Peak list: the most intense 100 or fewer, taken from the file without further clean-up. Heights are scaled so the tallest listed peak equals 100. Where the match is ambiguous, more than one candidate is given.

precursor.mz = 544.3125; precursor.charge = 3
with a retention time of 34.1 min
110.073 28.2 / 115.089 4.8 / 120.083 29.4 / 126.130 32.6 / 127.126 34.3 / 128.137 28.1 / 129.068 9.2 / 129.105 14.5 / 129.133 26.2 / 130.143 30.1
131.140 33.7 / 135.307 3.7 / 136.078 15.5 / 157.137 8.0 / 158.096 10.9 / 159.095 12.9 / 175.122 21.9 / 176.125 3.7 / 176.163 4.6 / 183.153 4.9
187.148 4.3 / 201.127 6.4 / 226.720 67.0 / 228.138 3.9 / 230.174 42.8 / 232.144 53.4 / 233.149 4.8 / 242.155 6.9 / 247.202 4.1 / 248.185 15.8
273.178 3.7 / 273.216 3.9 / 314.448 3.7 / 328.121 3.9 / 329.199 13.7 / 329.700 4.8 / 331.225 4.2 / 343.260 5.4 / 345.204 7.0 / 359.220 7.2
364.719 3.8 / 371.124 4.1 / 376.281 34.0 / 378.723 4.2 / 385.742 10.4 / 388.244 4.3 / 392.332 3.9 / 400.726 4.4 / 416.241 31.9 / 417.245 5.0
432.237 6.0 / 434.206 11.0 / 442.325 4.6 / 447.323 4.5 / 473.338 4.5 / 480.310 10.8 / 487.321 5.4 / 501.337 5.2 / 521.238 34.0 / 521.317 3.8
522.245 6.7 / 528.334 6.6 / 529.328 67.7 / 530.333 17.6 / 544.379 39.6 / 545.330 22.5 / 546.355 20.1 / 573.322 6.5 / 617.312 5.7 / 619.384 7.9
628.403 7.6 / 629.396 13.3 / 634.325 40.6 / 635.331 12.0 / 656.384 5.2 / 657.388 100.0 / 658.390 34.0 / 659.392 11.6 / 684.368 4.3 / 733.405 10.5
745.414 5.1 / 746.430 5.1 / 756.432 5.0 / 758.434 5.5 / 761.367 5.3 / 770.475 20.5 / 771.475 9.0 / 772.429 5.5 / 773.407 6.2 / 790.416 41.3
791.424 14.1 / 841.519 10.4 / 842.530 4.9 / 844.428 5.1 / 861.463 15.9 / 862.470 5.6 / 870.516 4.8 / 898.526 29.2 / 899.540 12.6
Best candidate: [TMT6plex]-DALQLAGVLSSDGR
Estimated confidence: 99%
Formula: C66[13C]4H120N19[15N]O24
Precursor error: +16.4 ppm
Matched intensity: 63%
What each peak is: 175.122 y1; 232.144 y2; 434.206 y4; 521.238 y5; 634.325 y6; 733.405 y7; 790.416 y8; 861.463 y9; 345.204 b1; 416.241 b2; 529.328 b3; 657.388 b4; 770.475 b5; 841.519 b6; 898.526 b7; 158.096 y1-NH3; 844.428 y9-NH3; 388.244 a2; 501.337 a3; 629.396 a4; 129.068 internal AG; 201.127 internal LS; 228.138 internal AGV; 242.155 internal LQ; 230.174 whole tag; 126.130 reporter ion; 127.126 reporter ion; 128.137 reporter ion; 129.133 reporter ion; 130.143 reporter ion; 131.140 reporter ion; 176.125 y1 13C; 233.149 y2 13C; 417.245 b2 13C; 522.245 y5 13C; 530.333 b3 13C; 635.331 y6 13C; 658.390 b4 13C; 659.392 b4 13C2; 771.475 b5 13C; 791.424 y8 13C; 842.530 b6 13C; 862.470 y9 13C; 899.540 b7 13C

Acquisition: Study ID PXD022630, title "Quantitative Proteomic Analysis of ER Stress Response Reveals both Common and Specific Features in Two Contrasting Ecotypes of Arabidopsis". Taxonomy: Arabidopsis thaliana. Sample conditions: material: whole seedlings. Enzyme: trypsin. Instrument used: Q Exactive. Fragmentation used: HCD.